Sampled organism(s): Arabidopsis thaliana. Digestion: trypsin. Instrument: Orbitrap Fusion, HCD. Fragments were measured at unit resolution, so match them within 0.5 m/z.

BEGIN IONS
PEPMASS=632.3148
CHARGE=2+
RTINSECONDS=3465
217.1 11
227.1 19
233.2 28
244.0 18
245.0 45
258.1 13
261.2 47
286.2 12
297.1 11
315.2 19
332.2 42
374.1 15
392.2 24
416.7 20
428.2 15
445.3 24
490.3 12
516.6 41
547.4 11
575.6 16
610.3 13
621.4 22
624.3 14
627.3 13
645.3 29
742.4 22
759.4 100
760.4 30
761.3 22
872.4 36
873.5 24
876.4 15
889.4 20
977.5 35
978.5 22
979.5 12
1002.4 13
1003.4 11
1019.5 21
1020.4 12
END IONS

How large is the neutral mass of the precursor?
1262.615 Da. Working: subtract the proton mass 1.00728 from the m/z, then multiply by 2.

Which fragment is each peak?
- y2, 261.2
- y3, 332.2
- y4, 445.3
- y6, 645.3
- y7, 759.4
- y8, 872.4
- y9, 1019.5
- b2, 245.0
- b3, 392.2
- y3-NH3, 315.2
- y4-NH3, 428.2
- y6-H2O, 627.3
- y7-NH3, 742.4
- b2-H2O, 227.1
- b3-H2O, 374.1
- a2, 217.1
- y7 iso1, 760.4
- y8 iso1, 873.5
- y9 iso1, 1020.4

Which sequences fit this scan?
EDFLNEALANK (confidence 0.99)